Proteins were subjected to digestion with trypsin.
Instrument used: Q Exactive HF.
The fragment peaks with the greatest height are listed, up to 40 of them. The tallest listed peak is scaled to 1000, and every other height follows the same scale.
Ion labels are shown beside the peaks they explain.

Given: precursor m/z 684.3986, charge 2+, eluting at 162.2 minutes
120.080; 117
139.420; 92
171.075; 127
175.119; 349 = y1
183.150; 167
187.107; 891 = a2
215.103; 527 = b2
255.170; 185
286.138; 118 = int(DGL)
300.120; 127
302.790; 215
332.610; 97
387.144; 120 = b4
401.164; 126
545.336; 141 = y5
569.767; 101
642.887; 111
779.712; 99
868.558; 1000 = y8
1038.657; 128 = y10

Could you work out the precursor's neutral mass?
That works out to 1366.783 Da: (m/z − 1.00728) × 2.

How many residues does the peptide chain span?
Length: 13 residues.

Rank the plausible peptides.
DVDGLPIIGLSLR
Probability correct: 99%

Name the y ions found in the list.
y1, y5, y8 and y10.